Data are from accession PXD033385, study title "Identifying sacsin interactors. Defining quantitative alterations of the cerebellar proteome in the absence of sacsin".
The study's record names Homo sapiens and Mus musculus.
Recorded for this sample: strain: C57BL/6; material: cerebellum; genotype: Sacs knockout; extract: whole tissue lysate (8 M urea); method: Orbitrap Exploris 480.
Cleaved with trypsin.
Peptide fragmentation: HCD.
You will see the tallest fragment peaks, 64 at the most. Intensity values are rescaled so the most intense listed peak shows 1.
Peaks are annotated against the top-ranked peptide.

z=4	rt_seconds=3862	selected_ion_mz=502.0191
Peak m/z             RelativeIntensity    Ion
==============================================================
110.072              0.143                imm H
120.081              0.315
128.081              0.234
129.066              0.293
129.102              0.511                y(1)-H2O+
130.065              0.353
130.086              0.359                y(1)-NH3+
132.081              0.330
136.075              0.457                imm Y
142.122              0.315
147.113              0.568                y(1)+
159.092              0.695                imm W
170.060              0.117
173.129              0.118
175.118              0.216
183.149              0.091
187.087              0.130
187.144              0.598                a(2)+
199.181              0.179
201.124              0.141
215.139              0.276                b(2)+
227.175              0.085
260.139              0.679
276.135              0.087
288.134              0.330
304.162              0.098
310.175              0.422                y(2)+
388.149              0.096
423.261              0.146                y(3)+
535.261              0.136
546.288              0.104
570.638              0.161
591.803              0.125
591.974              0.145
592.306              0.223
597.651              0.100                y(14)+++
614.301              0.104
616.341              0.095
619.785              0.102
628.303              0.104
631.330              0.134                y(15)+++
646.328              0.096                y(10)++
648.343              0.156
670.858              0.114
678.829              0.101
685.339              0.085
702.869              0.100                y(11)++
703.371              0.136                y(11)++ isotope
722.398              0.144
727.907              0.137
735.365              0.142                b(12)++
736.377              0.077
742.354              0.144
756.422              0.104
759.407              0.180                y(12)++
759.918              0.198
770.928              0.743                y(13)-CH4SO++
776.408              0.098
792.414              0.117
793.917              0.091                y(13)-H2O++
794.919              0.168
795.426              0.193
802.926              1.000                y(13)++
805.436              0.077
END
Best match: ITWSIIREHM[Oxidation]GEILYK
Estimated probability: 99%
Formula: C92H145N23O25S | Theoretical neutral mass: 2004.0503 Da | Precursor mass error: -1.5 ppm | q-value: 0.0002 | Measured neutral mass: 2004.047 Da